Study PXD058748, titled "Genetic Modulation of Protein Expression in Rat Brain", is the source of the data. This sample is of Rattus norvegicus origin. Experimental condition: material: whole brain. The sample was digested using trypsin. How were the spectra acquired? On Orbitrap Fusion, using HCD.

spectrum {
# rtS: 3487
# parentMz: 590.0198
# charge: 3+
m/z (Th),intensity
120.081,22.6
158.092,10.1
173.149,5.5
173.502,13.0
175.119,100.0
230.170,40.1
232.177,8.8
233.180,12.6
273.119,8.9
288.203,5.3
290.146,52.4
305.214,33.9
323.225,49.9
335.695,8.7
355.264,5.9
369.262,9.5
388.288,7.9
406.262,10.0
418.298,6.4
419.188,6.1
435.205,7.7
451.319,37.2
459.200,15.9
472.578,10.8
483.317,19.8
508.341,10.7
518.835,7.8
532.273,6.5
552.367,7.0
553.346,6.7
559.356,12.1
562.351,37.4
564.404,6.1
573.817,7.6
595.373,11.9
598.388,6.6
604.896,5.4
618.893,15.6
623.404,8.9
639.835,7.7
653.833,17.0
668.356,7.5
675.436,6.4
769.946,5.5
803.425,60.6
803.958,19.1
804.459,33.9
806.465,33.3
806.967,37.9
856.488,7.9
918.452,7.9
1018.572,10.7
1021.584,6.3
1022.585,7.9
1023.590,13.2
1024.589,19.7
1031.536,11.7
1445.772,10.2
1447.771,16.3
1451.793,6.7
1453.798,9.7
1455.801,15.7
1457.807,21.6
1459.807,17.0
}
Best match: [TMTpro]-K[TMTpro]LDASILEDR 0.99
Elemental formula: C65[13C]14H136N16[15N]4O24 | Precursor error: -0.7 ppm | From protein: Double PHD fingers 2 (Dpf2, A0ABK0LDI8) | Taxon: Rattus norvegicus | Observed mass: 1767.038 Da | Order not shown by the fragments: none
Peak annotations: y1 = 175.119, y7 = 803.425, y2 = 290.146, b5++ = 562.351, whole tag = 305.214, b3++ = 483.317, b6++ = 618.893, y9 = 1031.536, y1-NH3 = 158.092, b1++ = 369.262, y2-NH3 = 273.119, y8 = 918.452, b4++ = 518.835, b5-H2O++ = 553.346, y4 = 532.273, b7++ = 675.436, y3 = 419.188